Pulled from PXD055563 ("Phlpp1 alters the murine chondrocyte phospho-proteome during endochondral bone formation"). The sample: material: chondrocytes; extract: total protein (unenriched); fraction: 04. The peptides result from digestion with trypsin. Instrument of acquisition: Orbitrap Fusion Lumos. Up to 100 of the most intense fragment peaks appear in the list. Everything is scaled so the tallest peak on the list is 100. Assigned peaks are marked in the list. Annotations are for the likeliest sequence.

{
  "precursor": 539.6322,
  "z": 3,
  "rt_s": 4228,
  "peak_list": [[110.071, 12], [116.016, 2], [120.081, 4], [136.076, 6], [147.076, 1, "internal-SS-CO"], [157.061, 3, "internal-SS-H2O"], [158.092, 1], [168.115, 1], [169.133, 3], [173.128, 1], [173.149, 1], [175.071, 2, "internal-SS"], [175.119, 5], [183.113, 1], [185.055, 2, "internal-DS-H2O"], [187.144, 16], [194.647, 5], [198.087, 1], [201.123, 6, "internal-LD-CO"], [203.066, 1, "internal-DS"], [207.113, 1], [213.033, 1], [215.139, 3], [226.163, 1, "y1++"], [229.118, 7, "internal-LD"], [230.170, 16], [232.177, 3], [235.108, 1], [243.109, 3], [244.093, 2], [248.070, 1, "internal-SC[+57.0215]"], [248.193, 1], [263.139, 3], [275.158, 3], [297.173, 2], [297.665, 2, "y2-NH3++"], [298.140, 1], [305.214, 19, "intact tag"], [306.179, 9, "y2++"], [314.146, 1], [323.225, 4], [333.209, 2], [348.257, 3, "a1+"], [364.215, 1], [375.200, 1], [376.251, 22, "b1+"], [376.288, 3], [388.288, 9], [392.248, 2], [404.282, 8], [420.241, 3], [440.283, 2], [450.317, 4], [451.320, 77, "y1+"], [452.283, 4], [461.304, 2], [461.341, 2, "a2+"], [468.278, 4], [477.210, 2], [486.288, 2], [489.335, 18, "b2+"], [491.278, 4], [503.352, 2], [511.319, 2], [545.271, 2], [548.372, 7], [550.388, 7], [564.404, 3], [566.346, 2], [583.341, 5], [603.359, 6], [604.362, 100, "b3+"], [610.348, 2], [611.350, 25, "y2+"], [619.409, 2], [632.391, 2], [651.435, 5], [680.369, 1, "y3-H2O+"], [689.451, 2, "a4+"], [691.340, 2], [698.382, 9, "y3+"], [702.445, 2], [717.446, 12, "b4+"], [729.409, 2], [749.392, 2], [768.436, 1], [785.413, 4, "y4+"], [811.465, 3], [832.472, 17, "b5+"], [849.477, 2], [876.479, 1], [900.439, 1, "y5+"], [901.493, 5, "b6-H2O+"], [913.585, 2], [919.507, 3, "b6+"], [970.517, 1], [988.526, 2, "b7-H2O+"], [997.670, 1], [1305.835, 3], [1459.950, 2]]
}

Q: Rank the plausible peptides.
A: [+304.2071]-ALDLDSSC[+57.0215]K[+304.2071]
Match probability: 99%

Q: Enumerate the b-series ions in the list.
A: b1, b2, b3, b4, b5 and b6.

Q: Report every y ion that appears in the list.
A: y1, y2, y3, y4 and y5.

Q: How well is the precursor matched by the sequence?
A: +0.7 ppm, based on a calculated m/z of 539.6318.